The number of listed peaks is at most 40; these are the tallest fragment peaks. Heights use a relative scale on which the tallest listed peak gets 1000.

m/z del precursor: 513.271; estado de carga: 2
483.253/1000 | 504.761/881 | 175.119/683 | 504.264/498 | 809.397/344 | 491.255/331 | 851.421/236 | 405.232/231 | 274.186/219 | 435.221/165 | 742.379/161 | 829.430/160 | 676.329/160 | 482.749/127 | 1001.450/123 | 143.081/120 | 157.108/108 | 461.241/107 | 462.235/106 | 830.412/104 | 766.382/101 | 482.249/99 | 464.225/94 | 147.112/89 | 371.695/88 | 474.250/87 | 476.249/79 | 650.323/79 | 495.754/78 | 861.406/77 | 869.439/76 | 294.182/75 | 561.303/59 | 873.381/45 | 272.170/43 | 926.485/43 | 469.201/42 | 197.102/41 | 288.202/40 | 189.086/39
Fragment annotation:
157.108: y1-H2O
175.119: y1
274.186: y2
371.695: y7++
469.201: PQGAD internal
491.255: b5-H2O
504.264: prec-H2O++
504.761: prec-NH3++
742.379: y7
829.430: y8
851.421: b9
926.485: y9
Suggested sequence: VPSPQGADVR - 0.95
Modifications: none
Theoretical neutral mass: 1024.5302 Da
Share of listed intensity explained: 48%
Bond coverage: 5 of 9
Order not shown by the fragments: P4-D8

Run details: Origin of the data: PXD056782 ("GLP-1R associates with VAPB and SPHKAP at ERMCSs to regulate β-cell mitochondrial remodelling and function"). The biological material was derived from Rattus norvegicus. The study asks how the activated GLP-1 receptor in pancreatic beta cells links to mitochondrial remodelling. Anti-FLAG co-immunoprecipitates from rat INS-1 832/3 cells stably expressing SNAP/FLAG-tagged human GLP-1R were analysed by label-free LC-MS/MS to define receptor interactors under vehicle versus brief agonist stimulation. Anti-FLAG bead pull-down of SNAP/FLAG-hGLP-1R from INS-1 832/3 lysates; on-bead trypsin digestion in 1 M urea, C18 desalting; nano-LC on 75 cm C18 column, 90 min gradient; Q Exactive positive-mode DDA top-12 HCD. Digestion protease: trypsin. Instrument: Q Exactive; fragmentation: HCD.